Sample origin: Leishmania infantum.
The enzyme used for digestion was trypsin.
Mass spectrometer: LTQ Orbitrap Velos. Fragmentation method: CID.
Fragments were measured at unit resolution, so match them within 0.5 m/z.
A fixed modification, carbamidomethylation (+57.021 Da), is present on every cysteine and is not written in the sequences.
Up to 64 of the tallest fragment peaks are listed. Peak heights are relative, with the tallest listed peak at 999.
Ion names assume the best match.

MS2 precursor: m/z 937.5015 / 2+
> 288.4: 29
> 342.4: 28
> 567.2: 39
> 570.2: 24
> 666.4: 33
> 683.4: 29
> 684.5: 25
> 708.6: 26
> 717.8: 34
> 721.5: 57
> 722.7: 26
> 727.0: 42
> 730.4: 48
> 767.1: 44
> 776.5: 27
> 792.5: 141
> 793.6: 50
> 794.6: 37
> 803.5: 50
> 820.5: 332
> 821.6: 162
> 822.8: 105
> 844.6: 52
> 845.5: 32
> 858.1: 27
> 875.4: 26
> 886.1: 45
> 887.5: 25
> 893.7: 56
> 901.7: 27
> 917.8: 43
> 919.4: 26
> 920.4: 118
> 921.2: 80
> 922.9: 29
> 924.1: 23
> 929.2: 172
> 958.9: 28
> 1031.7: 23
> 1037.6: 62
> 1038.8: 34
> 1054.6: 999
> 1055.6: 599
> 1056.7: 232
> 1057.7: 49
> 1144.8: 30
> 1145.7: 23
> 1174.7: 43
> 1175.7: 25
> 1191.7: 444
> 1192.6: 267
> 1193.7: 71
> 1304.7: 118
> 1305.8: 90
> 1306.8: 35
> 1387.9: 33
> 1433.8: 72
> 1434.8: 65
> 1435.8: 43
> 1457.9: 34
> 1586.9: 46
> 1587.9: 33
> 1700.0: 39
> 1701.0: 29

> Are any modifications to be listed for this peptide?
No, none to report.

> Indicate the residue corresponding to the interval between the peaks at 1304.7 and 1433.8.
The peaks are 129.1 apart, matching glutamate (E) with residue mass 129.0.

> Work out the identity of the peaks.
y2 at 288.4 | y6 at 730.4 | y7 at 844.6 | y9 at 1054.6 | y10 at 1191.7 | y11 at 1304.7 | y12 at 1433.8 | y13++ at 767.1 | b5 at 570.2 | b6 at 683.4 | b7 at 820.5 | b10 at 1144.8 | b13 at 1457.9 | b14 at 1586.9 | b15 at 1700.0 | y9-NH3 at 1037.6 | b6-NH3 at 666.4 | b7-NH3 at 803.5 | a7 at 792.5 | b7 isotope at 821.6 | y7 isotope at 845.5 | y9-NH3 isotope at 1038.8 | y9 isotope at 1055.6 | b10 isotope at 1145.7 | y10 isotope at 1192.6 | y11 isotope at 1305.8 | y12 isotope at 1434.8 | b14 isotope at 1587.9 | b15 isotope at 1701.0

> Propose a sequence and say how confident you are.
VNQVELHPLNNQAELR
Match probability: 0.99

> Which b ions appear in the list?
b5, b6, b7, b10, b13, b14 and b15.

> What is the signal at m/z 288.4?
The ion y2 accounts for m/z 288.4: the last 2 residues (LR), charge 1+.

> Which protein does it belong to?
9,11-endoperoxide prostaglandin H2 reductase (LINF_310029700, A0A6L0XW33), residues 169 to 184; the same sequence is also encoded elsewhere (other genes: 1).